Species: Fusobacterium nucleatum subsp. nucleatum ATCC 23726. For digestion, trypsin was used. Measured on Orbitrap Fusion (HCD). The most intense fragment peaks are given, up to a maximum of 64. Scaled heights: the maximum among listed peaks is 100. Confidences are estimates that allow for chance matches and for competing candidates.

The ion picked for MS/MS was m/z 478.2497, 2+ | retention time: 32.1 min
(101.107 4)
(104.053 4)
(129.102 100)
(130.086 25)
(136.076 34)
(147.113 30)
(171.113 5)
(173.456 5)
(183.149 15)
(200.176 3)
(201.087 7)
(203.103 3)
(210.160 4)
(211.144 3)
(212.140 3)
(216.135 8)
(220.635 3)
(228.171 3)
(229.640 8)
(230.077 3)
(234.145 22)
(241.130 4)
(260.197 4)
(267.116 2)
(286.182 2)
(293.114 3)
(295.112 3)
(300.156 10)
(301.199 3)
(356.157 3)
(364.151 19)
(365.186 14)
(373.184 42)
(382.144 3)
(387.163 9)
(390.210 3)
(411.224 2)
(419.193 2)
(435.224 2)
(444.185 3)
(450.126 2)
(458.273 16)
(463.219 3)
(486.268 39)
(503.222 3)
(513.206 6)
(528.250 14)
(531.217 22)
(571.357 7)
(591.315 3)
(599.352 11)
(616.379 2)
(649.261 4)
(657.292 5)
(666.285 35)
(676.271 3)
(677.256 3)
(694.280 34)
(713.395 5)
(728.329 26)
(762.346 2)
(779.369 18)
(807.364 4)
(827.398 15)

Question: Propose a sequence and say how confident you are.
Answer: {"KVAEYMSK": "near certain"}

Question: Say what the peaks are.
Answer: 129.102 is y1-H2O | 136.076 is imm. Y | 147.113 is y1 | 728.329 is y6 | 130.086 is y1-NH3 | 234.145 is y2 | 364.151 is internal AEY | 827.398 is y7 | 365.186 is y3 | 528.250 is y4 | 300.156 is internal VAE | 216.135 is y2-H2O | 657.292 is y5 | 104.053 is imm. M | 101.107 is a1 | 210.160 is b2-H2O | 463.219 is internal VAEY | 591.315 is b5 | 211.144 is b2-NH3 | 382.144 is internal YMS | 200.176 is a2 | 356.157 is y6-NH3^2 | 228.171 is b2 | 411.224 is b4-NH3